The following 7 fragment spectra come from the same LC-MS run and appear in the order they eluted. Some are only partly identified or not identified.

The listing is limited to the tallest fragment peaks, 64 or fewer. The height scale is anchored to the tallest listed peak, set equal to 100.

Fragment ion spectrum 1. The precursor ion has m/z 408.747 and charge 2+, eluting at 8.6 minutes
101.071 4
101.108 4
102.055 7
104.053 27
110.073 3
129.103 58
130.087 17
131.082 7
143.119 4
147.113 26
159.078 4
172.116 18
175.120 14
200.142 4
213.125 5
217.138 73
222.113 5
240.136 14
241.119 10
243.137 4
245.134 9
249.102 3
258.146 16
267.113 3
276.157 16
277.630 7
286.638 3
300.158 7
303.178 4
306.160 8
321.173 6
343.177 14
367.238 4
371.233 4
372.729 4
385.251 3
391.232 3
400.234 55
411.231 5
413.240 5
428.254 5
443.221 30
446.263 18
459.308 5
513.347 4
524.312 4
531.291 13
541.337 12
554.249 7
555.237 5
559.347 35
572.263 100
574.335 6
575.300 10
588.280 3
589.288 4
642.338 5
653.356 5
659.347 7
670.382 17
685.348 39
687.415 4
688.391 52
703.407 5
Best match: KEIGIEK (confidence 0.75); or KELGIEK (confidence 0.25)
Annotated peaks under the best match: 101.108: a1, 102.055: E immonium, 129.103: y1-H2O, 130.087: y1-NH3, 147.113: y1, 240.136: b2-H2O, 241.119: b2-NH3, 258.146: b2, 276.157: y2, 300.158: EIG internal, 371.233: b3, 400.234: precursor-NH3++, 413.240: EIGI internal, 428.254: b4, 446.263: y4, 524.312: b5-NH3, 541.337: b5, 559.347: y5, 653.356: b6-NH3, 670.382: b6, 688.391: y6

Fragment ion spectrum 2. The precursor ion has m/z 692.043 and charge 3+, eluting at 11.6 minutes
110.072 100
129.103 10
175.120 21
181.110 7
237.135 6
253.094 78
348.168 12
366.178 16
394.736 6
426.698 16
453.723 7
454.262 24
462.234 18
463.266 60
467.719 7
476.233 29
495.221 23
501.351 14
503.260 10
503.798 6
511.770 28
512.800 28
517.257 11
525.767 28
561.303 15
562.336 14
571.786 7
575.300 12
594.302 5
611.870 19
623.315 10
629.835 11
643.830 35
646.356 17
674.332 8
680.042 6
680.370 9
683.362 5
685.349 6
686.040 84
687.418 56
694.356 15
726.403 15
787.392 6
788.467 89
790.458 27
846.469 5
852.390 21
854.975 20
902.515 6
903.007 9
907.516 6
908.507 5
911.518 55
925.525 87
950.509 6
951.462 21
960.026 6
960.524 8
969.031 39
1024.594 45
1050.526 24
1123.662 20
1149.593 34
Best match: HDLEKNDVVVHTGEKVVR (confidence 0.99)
Mods: none; Residues whose order the peaks leave open: N6-D7, G13-E14, K15-V17
Annotated peaks: 110.072: H immonium, 175.120: y1, 237.135: VH internal, 253.094: b2, 348.168: b3-H2O, 366.178: b3, 394.736: y7++, 426.698: b7++, 454.262: y8-H2O++, 463.266: y8++, 467.719: b8-NH3++, 476.233: b8++, 495.221: b4, 501.351: y4, 503.798: y9-H2O++, 512.800: y9++, 517.257: b9-NH3++, 525.767: b9++, 562.336: y10++, 575.300: b10++, 611.870: y11++, 623.315: b5, 643.830: b11++, 646.356: y17+++, 685.349: b12-H2O++, 686.040: precursor-H2O+++, 687.418: y6, 694.356: b12++, 726.403: y13++, 787.392: b14++, 788.467: y7, 790.458: y14++, 852.390: b7, 854.975: y15++, 902.515: y16-H2O++, 903.007: y16-NH3++, 907.516: y8-H2O, 908.507: y8-NH3, 911.518: y16++, 925.525: y8, 950.509: b17++, 951.462: b8, 960.026: y17-H2O++, 960.524: y17-NH3++, 969.031: y17++, 1024.594: y9, 1050.526: b9, 1123.662: y10, 1149.593: b10

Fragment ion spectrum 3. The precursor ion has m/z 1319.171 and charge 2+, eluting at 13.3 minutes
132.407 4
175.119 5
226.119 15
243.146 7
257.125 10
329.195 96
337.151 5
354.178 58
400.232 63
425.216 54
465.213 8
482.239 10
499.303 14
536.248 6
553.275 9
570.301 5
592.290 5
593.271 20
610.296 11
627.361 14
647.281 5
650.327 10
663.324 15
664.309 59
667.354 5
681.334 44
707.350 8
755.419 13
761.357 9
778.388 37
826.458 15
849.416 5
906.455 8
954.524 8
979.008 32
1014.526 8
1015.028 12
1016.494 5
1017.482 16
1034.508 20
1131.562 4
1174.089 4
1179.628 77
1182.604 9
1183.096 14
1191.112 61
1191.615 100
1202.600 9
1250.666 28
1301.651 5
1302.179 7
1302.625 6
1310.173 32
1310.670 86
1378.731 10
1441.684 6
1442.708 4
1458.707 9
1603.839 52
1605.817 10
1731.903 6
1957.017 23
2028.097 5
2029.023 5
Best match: QQPQQAPQQPQQAPQQAQQVAPGR (confidence 0.99)
Mods: none; Residues whose order the peaks leave open: P14-Q15, P22-G23
Annotated peaks: 175.119: y1, 226.119: QP internal, 257.125: b2, 329.195: y3, 337.151: b3-NH3, 354.178: b3, 400.232: y4, 425.216: PQQA internal, 465.213: b4-NH3, 482.239: b4, 499.303: y5, 553.275: PQQAQ internal, 592.290: b5-H2O, 593.271: b5-NH3, 610.296: b5, 627.361: y6, 650.327: PQQAPQ internal, 663.324: b6-H2O, 664.309: b6-NH3, 681.334: b6, 707.350: PQQPQQ internal, 755.419: y7, 761.357: b7-NH3, 778.388: b7, 826.458: y8, 906.455: b8, 954.524: y9, 979.008: y18++, 1014.526: y19++, 1015.028: y19++ 13C, 1016.494: b9-H2O, 1017.482: b9-NH3, 1034.508: b9, 1131.562: b10, 1179.628: y11, 1182.604: y22-NH3++, 1183.096: y22-NH3++ 13C, 1191.112: y22++, 1191.615: y22++ 13C, 1250.666: y12, 1310.173: precursor-H2O++, 1310.670: precursor-NH3++, 1378.731: y13, 1441.684: b13-NH3, 1458.707: b13, 1603.839: y15, 1731.903: y16, 1957.017: y18

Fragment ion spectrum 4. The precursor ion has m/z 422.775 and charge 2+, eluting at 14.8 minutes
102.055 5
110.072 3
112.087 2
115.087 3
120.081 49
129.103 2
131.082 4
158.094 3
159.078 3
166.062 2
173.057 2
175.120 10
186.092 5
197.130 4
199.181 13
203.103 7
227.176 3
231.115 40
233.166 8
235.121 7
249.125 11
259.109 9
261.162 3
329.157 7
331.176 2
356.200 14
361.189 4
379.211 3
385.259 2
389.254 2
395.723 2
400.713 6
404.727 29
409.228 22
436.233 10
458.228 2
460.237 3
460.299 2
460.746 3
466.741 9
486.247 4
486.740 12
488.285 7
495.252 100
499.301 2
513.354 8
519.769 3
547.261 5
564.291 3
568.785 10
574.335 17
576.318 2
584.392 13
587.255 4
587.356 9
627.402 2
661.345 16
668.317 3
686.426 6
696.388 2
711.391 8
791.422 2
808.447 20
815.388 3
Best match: FLAPLRK (confidence 0.75); or something else (confidence 0.25)
Annotated peaks: 112.087: R-NH3 immonium, 120.081: F immonium, 129.103: y1-H2O, 233.166: a2, 261.162: b2, 513.354: y4, 584.392: y5
Another precursor seems to contribute: ILTEPHNALTR (3+), giving 175.120: y1, 227.176: b2, 389.254: y3, 574.335: y5, 711.391: y6, 808.447: y7

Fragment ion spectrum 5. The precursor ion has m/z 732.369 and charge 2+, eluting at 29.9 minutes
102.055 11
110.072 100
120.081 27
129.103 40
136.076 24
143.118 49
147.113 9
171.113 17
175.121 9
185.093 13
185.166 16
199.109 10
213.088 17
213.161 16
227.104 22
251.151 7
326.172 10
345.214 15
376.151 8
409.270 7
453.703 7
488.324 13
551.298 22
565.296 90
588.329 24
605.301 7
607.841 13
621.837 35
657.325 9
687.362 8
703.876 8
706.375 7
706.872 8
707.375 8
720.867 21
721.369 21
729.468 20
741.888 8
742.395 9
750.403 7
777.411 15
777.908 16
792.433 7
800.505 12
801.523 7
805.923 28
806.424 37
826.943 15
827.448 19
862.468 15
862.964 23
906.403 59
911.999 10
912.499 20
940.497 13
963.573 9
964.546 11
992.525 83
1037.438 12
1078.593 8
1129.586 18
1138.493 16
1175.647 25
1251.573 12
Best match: LVLTMPESMSAER (confidence 0.90)
Mods: none; Residues whose order the peaks leave open: L1-V2, P6-E12
Annotated peaks: 102.055: E immonium, 175.121: y1, 185.166: a2, 213.161: b2, 453.703: y8++, 906.403: y8, 1037.438: y9, 1138.493: y10, 1251.573: y11

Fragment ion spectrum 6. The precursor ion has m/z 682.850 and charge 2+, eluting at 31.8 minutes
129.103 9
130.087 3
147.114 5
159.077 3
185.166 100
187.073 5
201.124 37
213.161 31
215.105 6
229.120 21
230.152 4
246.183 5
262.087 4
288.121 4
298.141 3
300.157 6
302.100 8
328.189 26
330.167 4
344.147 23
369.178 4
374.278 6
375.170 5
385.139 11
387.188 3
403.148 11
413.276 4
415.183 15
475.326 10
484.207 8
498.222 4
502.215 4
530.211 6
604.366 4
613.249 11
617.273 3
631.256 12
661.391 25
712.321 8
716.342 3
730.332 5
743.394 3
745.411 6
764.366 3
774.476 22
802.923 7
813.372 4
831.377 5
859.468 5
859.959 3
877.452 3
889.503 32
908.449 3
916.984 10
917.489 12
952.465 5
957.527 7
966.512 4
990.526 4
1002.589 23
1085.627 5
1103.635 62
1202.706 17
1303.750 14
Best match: DLAITGSFGPMAGK (confidence 0.90)
Mods: none; Residues whose order the peaks leave open: D1-L2, T5-G13
Annotated peaks: 129.103: y1-H2O, 130.087: y1-NH3, 147.114: y1, 201.124: a2, 229.120: b2, 300.157: b3, 952.465: y10
Another precursor seems to contribute: IVDIDADTVTLDLGETKVK (3+), giving 213.161: b2, 246.183: y2, 328.189: b3, 374.278: y3, 475.326: y4, 604.366: y5, 661.391: y6, 774.476: y7, 889.503: y8, 1002.589: y9, 1103.635: y10, 1202.706: y11, 1303.750: y12

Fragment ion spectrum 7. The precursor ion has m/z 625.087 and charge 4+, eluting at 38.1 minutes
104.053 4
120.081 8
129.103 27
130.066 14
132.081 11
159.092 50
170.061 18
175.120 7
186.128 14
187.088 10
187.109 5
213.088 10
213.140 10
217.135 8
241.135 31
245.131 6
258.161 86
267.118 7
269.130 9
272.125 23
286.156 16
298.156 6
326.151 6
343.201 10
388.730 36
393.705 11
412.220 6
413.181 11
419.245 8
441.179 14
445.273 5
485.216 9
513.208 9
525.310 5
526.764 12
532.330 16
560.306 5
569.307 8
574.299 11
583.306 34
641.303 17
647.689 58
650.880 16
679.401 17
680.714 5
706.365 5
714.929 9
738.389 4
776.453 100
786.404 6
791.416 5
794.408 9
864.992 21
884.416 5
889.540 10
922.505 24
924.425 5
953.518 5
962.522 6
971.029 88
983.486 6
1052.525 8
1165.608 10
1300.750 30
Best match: WVGDVPDGGWKPGEKLPFIMIR (confidence 0.99)
Mods: none; Residues whose order the peaks leave open: W1-V2, G3-D4, G8-W10, P12-K15, M20-I21
Annotated peaks: 104.053: M immonium, 120.081: F immonium, 159.092: W immonium, 175.120: y1, 213.088: PD internal, 217.135: PF-CO internal, 245.131: PF internal, 258.161: a2, 272.125: VGD internal, 286.156: b2, 388.730: y6++, 412.220: KPGE internal, 419.245: y3, 445.273: y7++, 513.208: PDGGW internal, 532.330: y4, 641.303: PDGGWK internal, 647.689: y17+++, 650.880: y11++, 679.401: y5, 680.714: y18+++, 714.929: y12++, 776.453: y6, 864.992: y15++, 889.540: y7, 922.505: y16++, 962.522: y17-NH3++, 971.029: y17++, 1300.750: y11

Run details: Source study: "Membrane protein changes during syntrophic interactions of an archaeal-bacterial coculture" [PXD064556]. Species in the dataset: Nitratidesulfovibrio vulgaris str. Hildenborough and Methanococcus maripaludis S2. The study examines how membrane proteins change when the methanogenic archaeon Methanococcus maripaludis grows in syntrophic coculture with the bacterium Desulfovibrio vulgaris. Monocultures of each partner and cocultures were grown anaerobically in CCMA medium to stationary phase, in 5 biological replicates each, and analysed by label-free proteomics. Sample conditions: material: whole cells; medium: CCMA medium, anaerobic, 37 °C; time: stationary phase. The enzyme used for digestion was trypsin. MS instrument: Orbitrap Exploris 480 | fragmentation: HCD.